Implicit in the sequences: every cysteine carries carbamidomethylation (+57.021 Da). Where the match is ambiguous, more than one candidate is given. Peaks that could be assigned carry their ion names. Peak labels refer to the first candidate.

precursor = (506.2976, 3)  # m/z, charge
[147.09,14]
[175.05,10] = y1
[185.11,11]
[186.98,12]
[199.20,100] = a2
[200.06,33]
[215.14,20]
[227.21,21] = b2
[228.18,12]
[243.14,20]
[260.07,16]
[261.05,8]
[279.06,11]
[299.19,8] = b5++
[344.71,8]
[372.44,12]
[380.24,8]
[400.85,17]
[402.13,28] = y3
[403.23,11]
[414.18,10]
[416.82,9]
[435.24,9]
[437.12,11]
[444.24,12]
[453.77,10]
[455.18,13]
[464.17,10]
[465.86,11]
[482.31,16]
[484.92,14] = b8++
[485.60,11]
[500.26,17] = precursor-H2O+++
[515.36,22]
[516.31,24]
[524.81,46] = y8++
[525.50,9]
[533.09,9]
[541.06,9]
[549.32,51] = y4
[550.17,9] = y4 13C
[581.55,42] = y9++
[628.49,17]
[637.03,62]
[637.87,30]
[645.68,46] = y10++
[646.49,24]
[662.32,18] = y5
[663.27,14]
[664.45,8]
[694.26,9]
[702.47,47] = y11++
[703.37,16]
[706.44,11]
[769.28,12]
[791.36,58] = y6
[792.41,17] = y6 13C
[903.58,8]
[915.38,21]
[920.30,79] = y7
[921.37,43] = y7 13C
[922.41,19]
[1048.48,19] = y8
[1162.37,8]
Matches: {"IIELKEELFNLR": "99%"}
Modifications: none
Theoretical neutral mass: 1515.8661 Da
Mass error: +3.2 ppm
Explained intensity: 50%
Taxon: Filifactor alocis
Order not shown by the fragments: N10-L11

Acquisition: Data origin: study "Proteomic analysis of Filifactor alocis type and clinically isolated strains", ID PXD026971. The sample analysed here came from Filifactor alocis. Sample details: material: cells; medium: fastidious anaerobe agar; time: 3 days; extract: tryptic digest (PreOmics iST). Digestion: trypsin. How were the spectra acquired? On Orbitrap Fusion, using HCD. Expect fragment mass errors of up to 0.5 m/z.